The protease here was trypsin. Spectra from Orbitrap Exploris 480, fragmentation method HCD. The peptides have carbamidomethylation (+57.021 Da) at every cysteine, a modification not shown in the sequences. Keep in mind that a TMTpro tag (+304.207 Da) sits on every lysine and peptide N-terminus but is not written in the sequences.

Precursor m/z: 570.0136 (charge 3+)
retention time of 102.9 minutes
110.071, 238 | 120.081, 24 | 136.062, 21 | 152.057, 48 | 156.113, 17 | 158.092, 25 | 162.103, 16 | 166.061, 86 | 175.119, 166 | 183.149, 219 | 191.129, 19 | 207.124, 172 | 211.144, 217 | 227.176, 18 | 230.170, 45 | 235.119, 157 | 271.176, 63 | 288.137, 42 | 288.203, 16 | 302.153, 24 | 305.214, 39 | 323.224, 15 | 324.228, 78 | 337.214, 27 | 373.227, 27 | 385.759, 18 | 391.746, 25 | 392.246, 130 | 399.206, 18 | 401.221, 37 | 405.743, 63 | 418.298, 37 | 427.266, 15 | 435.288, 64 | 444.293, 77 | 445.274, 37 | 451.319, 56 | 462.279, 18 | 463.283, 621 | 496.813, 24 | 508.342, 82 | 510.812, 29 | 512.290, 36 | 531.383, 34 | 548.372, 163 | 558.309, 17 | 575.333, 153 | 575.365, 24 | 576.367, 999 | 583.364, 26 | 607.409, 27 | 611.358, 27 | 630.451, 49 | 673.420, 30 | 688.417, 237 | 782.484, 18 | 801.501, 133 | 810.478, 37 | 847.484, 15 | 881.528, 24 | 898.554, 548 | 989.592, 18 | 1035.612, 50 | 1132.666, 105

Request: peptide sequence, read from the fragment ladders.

Charge 3+ and m/z 570.0136 put the neutral mass of the precursor at 1707.019 Da.

The y-ion series, read from the C-terminus, with a start of 19.018 (water plus a proton):
y1 175.119: +156.101 = R
y2 288.203: +113.084 = L/I
y(n) 444.293: +156.090 = possibly R, or G + V
y(n) 575.333: +131.040 = M
y(n) 688.417: +113.084 = L/I
y(n) 801.501: +113.084 = L/I
y(n) 898.554: +97.053 = P
y(n) 1035.612: +137.058 = H
y(n) 1132.666: +97.054 = P
What is left from the last y ion to MH+: 575.36 = an unread stretch

Beginning at a proton (1.007), read the b ions from the N-terminus:
b1 392.246: +391.239 = S with the terminal +304.21
b2 463.283: +71.037 = A
b3 576.367: +113.084 = L/I
b4 673.420: +97.053 = P
b5 810.478: +137.058 = H

Together the steps give SALPHPLLM<156.090>LR, with each open stretch written as its mass. L = Leu or Ile.

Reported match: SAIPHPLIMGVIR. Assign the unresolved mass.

156.090 Da is GV, whose residues add up to 156.090.
The peptide's calculated mass is 1707.019 Da.

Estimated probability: 99%
Ion assignments: 110.071 is imm(H), 158.092 is y1-NH3, 175.119 is y1, 183.149 is int. IP-CO, 207.124 is int. PH-CO, 211.144 is int. IP, 227.176 is int. LI, 235.119 is int. PH, 271.176 is y2-NH3, 288.137 is int. MGV, 288.203 is y2, 302.153 is int. IMG, 305.214 is whole tag, 324.228 is int. PLI, 392.246 is b1, 401.221 is int. IMGV, 405.743 is b5++, 427.266 is y4-NH3, 435.288 is a2, 444.293 is y4, 445.274 is b2-H2O, 463.283 is b2, 510.812 is b7++, 512.290 is int. PLIMG, 548.372 is a3, 558.309 is y5-NH3, 575.333 is y5, 576.367 is b3, 611.358 is int. PLIMGV, 673.420 is b4, 688.417 is y6, 782.484 is a5, 801.501 is y7, 810.478 is b5, 881.528 is y8-NH3, 898.554 is y8, 1035.612 is y9, 1132.666 is y10